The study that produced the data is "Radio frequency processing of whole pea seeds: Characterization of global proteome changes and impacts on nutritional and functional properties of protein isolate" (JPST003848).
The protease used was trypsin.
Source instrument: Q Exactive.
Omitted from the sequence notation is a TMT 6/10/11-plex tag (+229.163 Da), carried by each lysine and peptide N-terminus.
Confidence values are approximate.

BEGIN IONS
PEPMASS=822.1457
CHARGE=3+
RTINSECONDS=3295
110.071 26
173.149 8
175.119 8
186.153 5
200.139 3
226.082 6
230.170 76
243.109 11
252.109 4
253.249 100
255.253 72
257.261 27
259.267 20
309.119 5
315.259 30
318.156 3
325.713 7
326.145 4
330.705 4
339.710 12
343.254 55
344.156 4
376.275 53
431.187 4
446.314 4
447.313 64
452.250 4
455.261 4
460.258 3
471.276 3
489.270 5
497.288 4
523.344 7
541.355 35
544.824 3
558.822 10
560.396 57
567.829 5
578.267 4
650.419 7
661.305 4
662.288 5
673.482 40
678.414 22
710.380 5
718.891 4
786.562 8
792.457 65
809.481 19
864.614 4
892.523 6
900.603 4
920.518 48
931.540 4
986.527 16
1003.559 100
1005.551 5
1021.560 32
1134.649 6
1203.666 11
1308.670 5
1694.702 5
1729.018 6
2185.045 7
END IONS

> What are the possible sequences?
IPTHNQTLSTNQNLLLAK
Confidence in the match: secure, 99%

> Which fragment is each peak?
376.275 -> y1, 447.313 -> y2, 560.396 -> y3, 673.482 -> y4, 786.562 -> y5, 900.603 -> y6, 343.254 -> b1, 541.355 -> b3, 678.414 -> b4, 339.710 -> b4^2, 792.457 -> b5, 920.518 -> b6, 1021.560 -> b7, 1134.649 -> b8, 567.829 -> b8^2, 718.891 -> b11^2, 523.344 -> b3-H2O, 330.705 -> b4-H2O^2, 452.250 -> b6-NH3^2, 1003.559 -> b7-H2O, 558.822 -> b8-H2O^2, 1203.666 -> b9-H2O, 710.380 -> b11-NH3^2, 315.259 -> a1, 650.419 -> a4, 892.523 -> a6, 243.109 -> NQ internal, 252.109 -> HN internal, 326.145 -> NQT-H2O internal, 344.156 -> NQT internal, 431.187 -> STNQ internal, 578.267 -> PTHNQ internal, 110.071 -> immonium H, 230.170 -> tag ion

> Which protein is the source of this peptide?
MPN domain-containing protein (KIW84_031081, A0A9D4XU24, Pisum sativum), residues 37 to 54.

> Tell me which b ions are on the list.
b1, b3, b4, b5, b6, b7, b8 and b11.